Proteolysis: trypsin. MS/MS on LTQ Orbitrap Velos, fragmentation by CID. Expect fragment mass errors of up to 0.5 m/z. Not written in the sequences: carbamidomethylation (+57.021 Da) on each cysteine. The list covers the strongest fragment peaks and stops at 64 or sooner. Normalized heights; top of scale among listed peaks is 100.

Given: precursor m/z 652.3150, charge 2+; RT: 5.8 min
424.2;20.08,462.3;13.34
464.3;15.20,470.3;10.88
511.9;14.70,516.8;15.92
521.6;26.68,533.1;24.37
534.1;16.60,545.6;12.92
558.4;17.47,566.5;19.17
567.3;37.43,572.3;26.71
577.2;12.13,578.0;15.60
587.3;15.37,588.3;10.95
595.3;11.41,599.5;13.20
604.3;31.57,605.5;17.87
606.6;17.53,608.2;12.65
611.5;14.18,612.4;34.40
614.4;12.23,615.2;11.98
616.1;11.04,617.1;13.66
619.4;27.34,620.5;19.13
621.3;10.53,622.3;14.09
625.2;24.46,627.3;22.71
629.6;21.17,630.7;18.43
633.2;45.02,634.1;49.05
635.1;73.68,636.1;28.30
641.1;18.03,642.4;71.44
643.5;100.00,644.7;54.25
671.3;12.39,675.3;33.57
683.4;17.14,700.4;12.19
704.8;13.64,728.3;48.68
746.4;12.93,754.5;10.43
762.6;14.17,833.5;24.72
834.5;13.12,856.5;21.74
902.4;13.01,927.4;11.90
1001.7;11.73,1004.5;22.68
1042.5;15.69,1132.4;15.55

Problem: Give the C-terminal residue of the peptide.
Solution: Arginine, written R.

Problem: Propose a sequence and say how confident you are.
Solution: AVEGNSAAAAESAR
Confidence: very strong

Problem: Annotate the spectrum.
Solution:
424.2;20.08 [n/a],462.3;13.34 [y4]
464.3;15.20 [n/a],470.3;10.88 [n/a]
511.9;14.70 [n/a],516.8;15.92 [n/a]
521.6;26.68 [n/a],533.1;24.37 [y5]
534.1;16.60 [n/a],545.6;12.92 [n/a]
558.4;17.47 [b6],566.5;19.17 [n/a]
567.3;37.43 [y12^2+],572.3;26.71 [n/a]
577.2;12.13 [n/a],578.0;15.60 [n/a]
587.3;15.37 [y6-NH3],588.3;10.95 [n/a]
595.3;11.41 [n/a],599.5;13.20 [n/a]
604.3;31.57 [y6],605.5;17.87 [n/a]
606.6;17.53 [n/a],608.2;12.65 [n/a]
611.5;14.18 [n/a],612.4;34.40 [n/a]
614.4;12.23 [n/a],615.2;11.98 [n/a]
616.1;11.04 [n/a],617.1;13.66 [n/a]
619.4;27.34 [n/a],620.5;19.13 [n/a]
621.3;10.53 [n/a],622.3;14.09 [n/a]
625.2;24.46 [n/a],627.3;22.71 [n/a]
629.6;21.17 [n/a],630.7;18.43 [n/a]
633.2;45.02 [n/a],634.1;49.05 [n/a]
635.1;73.68 [n/a],636.1;28.30 [n/a]
641.1;18.03 [n/a],642.4;71.44 [n/a]
643.5;100.00 [parent-H2O^2+],644.7;54.25 [n/a]
671.3;12.39 [n/a],675.3;33.57 [y7]
683.4;17.14 [b8-NH3],700.4;12.19 [b8]
704.8;13.64 [n/a],728.3;48.68 [n/a]
746.4;12.93 [y8],754.5;10.43 [n/a]
762.6;14.17 [n/a],833.5;24.72 [y9]
834.5;13.12 [y9 M+1],856.5;21.74 [n/a]
902.4;13.01 [n/a],927.4;11.90 [n/a]
1001.7;11.73 [n/a],1004.5;22.68 [y11]
1042.5;15.69 [n/a],1132.4;15.55 [n/a]